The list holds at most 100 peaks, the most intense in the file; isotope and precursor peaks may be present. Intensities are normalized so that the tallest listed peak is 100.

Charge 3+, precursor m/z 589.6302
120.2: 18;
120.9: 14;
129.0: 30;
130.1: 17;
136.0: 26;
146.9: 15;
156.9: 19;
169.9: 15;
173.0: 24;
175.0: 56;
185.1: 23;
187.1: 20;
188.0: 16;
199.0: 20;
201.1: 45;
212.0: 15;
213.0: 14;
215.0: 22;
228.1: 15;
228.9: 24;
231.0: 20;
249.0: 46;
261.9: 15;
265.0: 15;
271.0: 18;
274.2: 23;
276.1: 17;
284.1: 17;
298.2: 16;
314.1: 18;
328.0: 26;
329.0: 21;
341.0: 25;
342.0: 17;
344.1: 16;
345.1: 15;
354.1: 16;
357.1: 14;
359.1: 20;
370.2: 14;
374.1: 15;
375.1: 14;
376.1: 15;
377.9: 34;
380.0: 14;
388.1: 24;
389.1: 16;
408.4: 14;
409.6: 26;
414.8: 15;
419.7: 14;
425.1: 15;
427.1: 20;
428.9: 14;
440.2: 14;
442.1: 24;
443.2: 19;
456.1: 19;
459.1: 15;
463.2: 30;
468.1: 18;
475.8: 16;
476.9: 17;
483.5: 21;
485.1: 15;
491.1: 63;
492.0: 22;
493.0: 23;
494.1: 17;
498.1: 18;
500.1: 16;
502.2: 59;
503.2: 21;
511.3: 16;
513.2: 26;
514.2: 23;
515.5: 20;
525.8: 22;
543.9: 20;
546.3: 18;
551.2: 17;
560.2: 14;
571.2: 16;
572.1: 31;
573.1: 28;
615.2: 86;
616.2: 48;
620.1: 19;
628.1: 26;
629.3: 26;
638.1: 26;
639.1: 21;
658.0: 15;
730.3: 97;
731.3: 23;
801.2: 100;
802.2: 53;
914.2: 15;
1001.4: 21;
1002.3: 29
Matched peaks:
- y1, 175.0
- y2, 274.2
- y3, 388.1
- y4, 502.2
- y5, 615.2
- y6, 730.3
- y7, 801.2
- y9, 1001.4
- b2, 249.0
- b3, 377.9
- b4, 491.1
- b5, 638.1
- b7++, 427.1
- b2-H2O, 231.0
- b5-H2O, 620.1
- b4 isotope, 492.0
- y4 isotope, 503.2
- y6 isotope, 731.3
- y7 isotope, 802.2
Proposed peptide: M[Oxidation]TELFQSLADLNNVR
Conf.: probable
Next best: n/a
Theoretical neutral mass: 1765.8669 Da | Precursor mass error: +1.1 ppm | Intensity explained: 34% | Bond coverage: 13 of 14 | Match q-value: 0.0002 | Protein: Utrophin (UTRN, P46939) | Organism: Homo sapiens

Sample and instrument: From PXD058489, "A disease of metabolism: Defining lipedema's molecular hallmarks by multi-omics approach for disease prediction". Sample source (organism): Homo sapiens. The sample: run type: fraction series; material: subcutaneous adipose tissue; fraction: gel slice 1. Peptides were produced with trypsin as the protease. The measurements were made on Orbitrap Fusion Lumos. The fragment scans are low resolution (about ±0.5 m/z).